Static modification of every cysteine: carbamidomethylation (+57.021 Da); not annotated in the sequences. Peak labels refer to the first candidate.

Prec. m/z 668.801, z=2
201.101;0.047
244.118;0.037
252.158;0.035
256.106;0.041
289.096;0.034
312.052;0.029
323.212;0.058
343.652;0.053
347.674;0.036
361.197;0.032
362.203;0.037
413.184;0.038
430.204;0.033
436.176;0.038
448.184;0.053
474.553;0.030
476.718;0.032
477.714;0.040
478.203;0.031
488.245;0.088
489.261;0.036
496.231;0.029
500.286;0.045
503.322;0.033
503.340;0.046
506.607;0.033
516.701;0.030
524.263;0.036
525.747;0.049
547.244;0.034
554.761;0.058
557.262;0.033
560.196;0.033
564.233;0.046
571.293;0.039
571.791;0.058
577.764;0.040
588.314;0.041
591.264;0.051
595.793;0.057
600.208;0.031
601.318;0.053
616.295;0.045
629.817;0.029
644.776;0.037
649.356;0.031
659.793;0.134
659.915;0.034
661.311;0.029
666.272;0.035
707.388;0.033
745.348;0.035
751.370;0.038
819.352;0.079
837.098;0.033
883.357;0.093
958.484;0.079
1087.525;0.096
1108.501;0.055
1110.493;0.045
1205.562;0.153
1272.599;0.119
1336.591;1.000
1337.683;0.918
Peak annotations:
| m/z | ion |
|---|---|
| 554.761 | y10++ |
| 591.264 | b11++ |
| 659.793 | p-H2O++ |
| 751.370 | b7-H2O |
| 883.357 | y8 |
| 1108.501 | y10 |
| 1205.562 | y11 |
| 1336.591 | p |
Proposed peptides:
1. MPPKPAM[Oxidation]SGMHH | 0.70
2. MPPKPAMSGM[Oxidation]HH | 0.20
The doubt is over which residue is modified.
Protein: Copper(I)-binding protein (CCNA_03617, A0A0H3CFF5); Location: 140-151; Organism: Caulobacter vibrioides

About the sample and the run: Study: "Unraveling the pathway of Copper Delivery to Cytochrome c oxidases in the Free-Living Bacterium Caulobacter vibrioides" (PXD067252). Organism(s): Caulobacter vibrioides NA1000. Conditions of this sample: strain: NA1000; material: whole cells. The enzyme used for digestion was trypsin. Data acquired on timsTOF Pro.